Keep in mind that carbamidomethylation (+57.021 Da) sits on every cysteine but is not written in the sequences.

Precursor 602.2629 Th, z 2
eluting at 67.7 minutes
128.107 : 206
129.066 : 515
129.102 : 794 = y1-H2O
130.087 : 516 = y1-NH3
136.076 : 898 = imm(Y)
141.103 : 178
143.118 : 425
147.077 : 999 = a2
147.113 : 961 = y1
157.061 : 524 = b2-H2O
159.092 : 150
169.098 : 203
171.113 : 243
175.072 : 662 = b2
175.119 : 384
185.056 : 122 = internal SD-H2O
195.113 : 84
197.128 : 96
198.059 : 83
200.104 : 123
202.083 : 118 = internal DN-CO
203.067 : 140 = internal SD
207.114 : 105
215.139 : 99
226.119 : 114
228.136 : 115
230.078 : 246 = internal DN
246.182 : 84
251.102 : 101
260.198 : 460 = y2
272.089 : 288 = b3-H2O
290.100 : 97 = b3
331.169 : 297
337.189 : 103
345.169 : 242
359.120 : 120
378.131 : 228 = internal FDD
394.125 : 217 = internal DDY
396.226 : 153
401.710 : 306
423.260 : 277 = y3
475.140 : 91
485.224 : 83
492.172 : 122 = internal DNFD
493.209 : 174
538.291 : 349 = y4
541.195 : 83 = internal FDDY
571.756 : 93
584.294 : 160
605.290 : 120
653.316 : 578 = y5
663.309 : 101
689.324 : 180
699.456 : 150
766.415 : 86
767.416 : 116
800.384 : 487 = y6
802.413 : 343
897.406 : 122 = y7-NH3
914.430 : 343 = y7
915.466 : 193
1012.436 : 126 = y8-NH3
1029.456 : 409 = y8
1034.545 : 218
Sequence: SSDNFDDYLK - near certain, 99%
Modifications: none
Error: +1.7 ppm
Source protein: Cytosolic fatty-acid binding proteins domain-containing protein (A0A8R2AIM7)
Protein positions: 37-46
Taxon: Bombyx mori
Observed mass: 1202.511 Da

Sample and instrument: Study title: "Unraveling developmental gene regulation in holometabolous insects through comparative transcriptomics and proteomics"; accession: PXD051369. Organism: Bombyx mori. The sample: material: whole animal; time: pupa, day 3 post-pupation; stage: pupa. The protease here was trypsin. Instrument: Orbitrap Exploris 480; fragmentation: HCD.